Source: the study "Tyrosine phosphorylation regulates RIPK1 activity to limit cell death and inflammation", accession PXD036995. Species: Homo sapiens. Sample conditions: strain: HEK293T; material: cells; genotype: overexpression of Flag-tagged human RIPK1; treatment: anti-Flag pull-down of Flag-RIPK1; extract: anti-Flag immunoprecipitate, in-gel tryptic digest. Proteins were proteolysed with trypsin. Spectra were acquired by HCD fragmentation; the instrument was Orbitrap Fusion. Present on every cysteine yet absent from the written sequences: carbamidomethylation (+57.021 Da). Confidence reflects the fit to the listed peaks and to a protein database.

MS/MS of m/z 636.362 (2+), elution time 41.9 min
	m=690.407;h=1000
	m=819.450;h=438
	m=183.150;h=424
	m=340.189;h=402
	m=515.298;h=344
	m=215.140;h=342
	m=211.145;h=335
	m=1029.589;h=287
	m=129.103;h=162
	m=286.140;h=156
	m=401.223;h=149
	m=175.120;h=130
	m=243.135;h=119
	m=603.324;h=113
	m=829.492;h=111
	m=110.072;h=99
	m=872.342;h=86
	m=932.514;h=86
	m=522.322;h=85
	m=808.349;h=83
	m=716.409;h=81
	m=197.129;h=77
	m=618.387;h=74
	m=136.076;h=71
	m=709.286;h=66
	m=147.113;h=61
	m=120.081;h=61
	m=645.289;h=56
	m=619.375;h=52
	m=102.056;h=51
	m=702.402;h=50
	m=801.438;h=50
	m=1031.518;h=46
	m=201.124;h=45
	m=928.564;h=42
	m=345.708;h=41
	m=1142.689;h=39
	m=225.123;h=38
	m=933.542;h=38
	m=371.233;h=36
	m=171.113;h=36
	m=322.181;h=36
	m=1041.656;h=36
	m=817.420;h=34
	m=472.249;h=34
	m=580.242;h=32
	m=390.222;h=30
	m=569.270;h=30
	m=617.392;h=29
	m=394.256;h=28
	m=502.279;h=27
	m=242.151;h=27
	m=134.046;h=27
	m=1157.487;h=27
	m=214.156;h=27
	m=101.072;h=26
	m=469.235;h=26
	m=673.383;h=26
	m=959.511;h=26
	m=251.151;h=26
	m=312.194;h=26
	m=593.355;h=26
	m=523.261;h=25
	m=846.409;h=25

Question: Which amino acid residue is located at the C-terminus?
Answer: It is arginine (R).

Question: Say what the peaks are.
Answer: a1+ (102.056), imm. H (110.072), y1+ (175.120), int IP-CO (183.150), int IP (211.145), a2+ (215.140), b2-H2O+ (225.123), b2+ (243.135), int HL (251.151), a3+ (312.194), b3-H2O+ (322.181), b3+ (340.189), y6++ (345.708), y7-H2O++ (401.223), y9++ (515.298), y4+ (522.322), y5+ (593.355), y6-NH3+ (673.383), y6+ (690.407), y7-H2O+ (801.438), y7+ (819.450), y9+ (1029.589)

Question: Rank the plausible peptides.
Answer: EIPIEPAPHLR (very strong, 99%)